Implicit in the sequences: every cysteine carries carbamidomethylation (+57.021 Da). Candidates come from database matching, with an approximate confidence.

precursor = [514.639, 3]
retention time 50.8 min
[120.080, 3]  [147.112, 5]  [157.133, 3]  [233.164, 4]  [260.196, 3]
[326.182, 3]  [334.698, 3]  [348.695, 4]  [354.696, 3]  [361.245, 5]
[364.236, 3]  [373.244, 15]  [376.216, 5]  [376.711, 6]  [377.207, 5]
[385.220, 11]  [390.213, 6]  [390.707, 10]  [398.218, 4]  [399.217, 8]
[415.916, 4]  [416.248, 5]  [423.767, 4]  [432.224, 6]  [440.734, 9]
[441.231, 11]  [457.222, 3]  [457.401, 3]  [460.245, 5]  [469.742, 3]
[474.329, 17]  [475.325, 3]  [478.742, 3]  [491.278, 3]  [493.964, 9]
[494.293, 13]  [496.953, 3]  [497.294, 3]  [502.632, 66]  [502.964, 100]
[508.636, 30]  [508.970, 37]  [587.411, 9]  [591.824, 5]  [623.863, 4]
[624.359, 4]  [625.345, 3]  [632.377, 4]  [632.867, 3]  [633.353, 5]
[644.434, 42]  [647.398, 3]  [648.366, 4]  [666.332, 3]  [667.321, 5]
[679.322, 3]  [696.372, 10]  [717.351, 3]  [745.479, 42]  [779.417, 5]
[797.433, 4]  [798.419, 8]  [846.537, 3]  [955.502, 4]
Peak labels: {"imm. F": 120.080, "y1": 147.112, "a2": 233.164, "y2": 260.196, "b6(2+)": 348.695, "y3": 361.245, "y7-18(2+)": 364.236, "y7(2+)": 373.244, "b7-18(2+)": 390.213, "b7-17(2+)": 390.707, "b3": 398.218, "b7(2+)": 399.217, "y8(2+)": 423.767, "b8-18(2+)": 440.734, "b8-17(2+)": 441.231, "b9-17(2+)": 469.742, "y4": 474.329, "precursor-18(3+)": 508.636, "precursor-18(3+) iso1": 508.970, "y5": 587.411, "b5": 625.345, "y12-18(2+)": 632.377, "b12-17(2+)": 633.353, "y6": 644.434, "y7": 745.479, "b7-18": 779.417, "b7": 797.433, "y8": 846.537, "b9": 955.502}
Top candidate: LFHLNATTGLITIK (very strong)
Elemental formula: C72H120N18O19
Intensity explained: 49%
Backbone bonds with an ion: 10 of 13
Observed mass: 1540.895 Da
Residues the ladder does not order: L1-H3, L4-N5

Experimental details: Fragmentation type: HCD. No biological sample was used; the peptides were synthesised.